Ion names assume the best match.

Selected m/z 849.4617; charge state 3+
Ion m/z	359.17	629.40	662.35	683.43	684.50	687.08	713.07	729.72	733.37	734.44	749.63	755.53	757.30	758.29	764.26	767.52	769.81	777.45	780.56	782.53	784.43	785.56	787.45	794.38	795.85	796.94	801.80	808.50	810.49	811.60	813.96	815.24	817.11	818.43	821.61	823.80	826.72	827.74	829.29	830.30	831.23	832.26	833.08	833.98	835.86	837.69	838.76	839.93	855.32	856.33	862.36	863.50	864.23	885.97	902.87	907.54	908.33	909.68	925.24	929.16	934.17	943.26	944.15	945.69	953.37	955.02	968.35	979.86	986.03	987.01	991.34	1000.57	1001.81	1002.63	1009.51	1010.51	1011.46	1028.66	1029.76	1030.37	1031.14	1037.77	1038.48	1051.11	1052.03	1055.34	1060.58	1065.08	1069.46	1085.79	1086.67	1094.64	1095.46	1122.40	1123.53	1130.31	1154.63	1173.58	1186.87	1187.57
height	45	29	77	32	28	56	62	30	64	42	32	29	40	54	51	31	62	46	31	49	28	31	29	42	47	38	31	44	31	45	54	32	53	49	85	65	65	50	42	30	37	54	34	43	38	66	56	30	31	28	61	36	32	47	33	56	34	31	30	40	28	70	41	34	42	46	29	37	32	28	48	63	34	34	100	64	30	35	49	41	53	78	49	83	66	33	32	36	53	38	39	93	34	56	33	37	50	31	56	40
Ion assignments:
359.17 → y3
662.35 → y6
733.37 → y7
862.36 → y8
1009.51 → y9
683.43 → b7
780.56 → b8
713.07 → b14²⁺
907.54 → b17²⁺
943.26 → b18²⁺
1000.57 → b19²⁺
1051.11 → b20²⁺
1094.64 → b21²⁺
1130.31 → b22²⁺
1186.87 → b23²⁺
934.17 → b18-H2O²⁺
863.50 → y8 iso1
1010.51 → y9 iso1
Proposed sequence: LGSLALKPEDSTVLLFEADTSALR (high)
Modifications: none | Formula: C113H188N28O38 | Theoretical neutral mass: 2545.3639 Da | Error: -0.3 ppm | Explained intensity: 24% | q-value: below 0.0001 | Source protein: Nuclear receptor coactivator 4 (Ncoa4, Q5U4H9) | Location: 125-148 | Taxon: Mus musculus | Observed mass: 2545.363 Da

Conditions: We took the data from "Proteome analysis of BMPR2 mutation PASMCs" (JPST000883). This one is from Mus musculus. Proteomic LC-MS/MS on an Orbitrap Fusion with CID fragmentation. Recorded for this sample: material: pulmonary artery smooth muscle cells; genotype: BMPR2 mutant, PERK conditional knockout; treatment: hypoxia. enzyme=trypsin. The spectra were recorded on Orbitrap Fusion ETD. Fragment masses are of low resolution, good to about 0.5 m/z.